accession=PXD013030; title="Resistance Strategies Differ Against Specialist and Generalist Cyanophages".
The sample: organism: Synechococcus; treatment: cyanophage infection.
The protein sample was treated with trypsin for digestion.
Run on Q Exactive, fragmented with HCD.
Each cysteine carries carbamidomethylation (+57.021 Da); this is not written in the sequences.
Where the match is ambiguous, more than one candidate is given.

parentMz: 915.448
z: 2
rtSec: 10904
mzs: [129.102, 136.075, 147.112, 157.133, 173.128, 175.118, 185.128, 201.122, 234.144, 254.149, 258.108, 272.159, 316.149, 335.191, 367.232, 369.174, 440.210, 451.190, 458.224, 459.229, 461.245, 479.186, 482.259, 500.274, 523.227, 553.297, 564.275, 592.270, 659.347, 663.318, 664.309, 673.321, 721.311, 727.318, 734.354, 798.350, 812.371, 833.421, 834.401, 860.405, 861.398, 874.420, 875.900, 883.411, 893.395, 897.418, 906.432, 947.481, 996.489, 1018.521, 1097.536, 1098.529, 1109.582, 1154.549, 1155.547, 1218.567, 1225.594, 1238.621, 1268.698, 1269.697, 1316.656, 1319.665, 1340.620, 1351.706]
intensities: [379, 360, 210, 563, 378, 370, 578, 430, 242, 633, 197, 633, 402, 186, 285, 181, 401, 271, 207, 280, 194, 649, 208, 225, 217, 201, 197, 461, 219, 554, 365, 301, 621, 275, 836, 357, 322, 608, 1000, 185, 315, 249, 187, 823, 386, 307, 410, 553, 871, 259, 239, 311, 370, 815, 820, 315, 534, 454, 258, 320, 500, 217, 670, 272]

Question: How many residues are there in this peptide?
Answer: Residues: 16.

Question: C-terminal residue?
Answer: Lysine, K.

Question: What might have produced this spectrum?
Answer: [Gln->pyro-Glu]-QETHLELIASENFTSK (99%)

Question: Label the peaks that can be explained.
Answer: 129.102 = y1-18, 147.112 = y1, 234.144 = y2, 254.149 = IAS-18 internal, 272.159 = IAS internal, 335.191 = y3, 451.190 = a4, 479.186 = b4, 482.259 = y4, 564.275 = a5, 592.270 = b5, 721.311 = b6, 812.371 = y7, 834.401 = b7, 883.411 = y8, 906.432 = precursor-18^2+, 947.481 = b8, 996.489 = y9, 1018.521 = b9, 1109.582 = y10, 1238.621 = y11, 1351.706 = y12